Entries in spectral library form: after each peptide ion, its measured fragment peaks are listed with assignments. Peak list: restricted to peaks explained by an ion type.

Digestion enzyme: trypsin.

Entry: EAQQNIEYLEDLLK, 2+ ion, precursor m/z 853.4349
101.070 65 Imm-Q
260.194 34 y2
329.145 25 b3
666.317 30 b6-H2O
730.430 34 y6
893.505 68 y7
1022.539 100 y8
1135.622 48 y9
1249.664 73 y10
1377.712 29 y11
Match probability: 99%

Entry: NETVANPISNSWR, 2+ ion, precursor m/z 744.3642
159.090 13 Imm-W
171.114 7 int. VA
216.097 11 a2
244.098 29 b2
345.140 13 b3
426.199 15 b4-H2O
562.269 6 y4
649.306 16 y5
762.393 6 y6
842.419 9 y7-NH3
859.443 100 y7
956.461 5 y8-NH3
973.486 46 y8
1044.522 74 y9
1143.592 25 y10
1244.635 21 y11
1313.609 6 b12
Match probability: 99%

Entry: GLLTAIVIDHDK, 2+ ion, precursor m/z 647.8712
110.071 10 Imm-H
143.118 45 a2
171.114 39 b2
253.095 11 int. DH
262.140 9 y2
268.166 12 int. LTA-H2O
284.197 22 b3
286.175 8 int. LTA
385.243 16 b4
399.201 46 y3
438.272 17 b5-H2O
456.279 11 b5
481.203 7 int. IDHD
514.225 32 y4
609.297 7 y5-H2O
627.310 44 y5
708.365 9 y6-H2O
726.378 87 y6
821.453 7 y7-H2O
839.463 79 y7
910.499 78 y8
993.532 10 y9-H2O
1011.547 100 y9
1124.633 18 y10
Match probability: 99%

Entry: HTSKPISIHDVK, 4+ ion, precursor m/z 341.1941
110.071 100 Imm-H
130.084 20 y1-NH3
147.113 28 y1
239.114 25 b2
246.181 20 y2
361.205 8 y3
436.230 7 b4-H2O
498.269 17 y4
663.349 12 int. PISIHD
698.381 26 y6
908.514 19 y8
1116.585 7 b10
Match probability: 99%